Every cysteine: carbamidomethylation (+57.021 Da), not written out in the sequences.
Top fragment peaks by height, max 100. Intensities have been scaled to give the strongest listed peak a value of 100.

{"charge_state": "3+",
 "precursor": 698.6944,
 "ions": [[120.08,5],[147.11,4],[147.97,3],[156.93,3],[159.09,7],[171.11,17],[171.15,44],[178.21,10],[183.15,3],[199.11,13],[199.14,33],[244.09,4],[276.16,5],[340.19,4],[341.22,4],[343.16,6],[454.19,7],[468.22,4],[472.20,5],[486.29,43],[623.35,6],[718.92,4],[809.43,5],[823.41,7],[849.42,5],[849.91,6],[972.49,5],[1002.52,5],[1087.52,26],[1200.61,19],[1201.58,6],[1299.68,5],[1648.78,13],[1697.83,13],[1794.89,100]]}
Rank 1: VVTPPDWVIDYWHPLEK (prob. 0.99)
Observed mass: 2093.061 Da
Assigned peaks: 147.11: y1; 276.16: y2; 486.29: y4; 623.35: y5; 809.43: y6; 972.49: y7; 1087.52: y8; 1200.61: y9; 1299.68: y10; 1697.83: y13; 849.42: y13^2; 1794.89: y14; 199.14: b2; 171.15: a2; 171.11: internal TP-CO; 199.11: internal TP; 340.19: internal PLE; 159.09: imm(W); 849.91: y13^2 13C

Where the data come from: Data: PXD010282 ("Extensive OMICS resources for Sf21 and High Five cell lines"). Species in the dataset: Spodoptera frugiperda and Trichoplusia ni. Conditions of this sample: strain: High Five; material: cells; extract: tryptic peptides, high pH reversed-phase prefractionated; method: MaxQuant Andromeda peak list, HCD FTMS. Digestion: trypsin. Note that fragments of known charge are reported as if singly charged.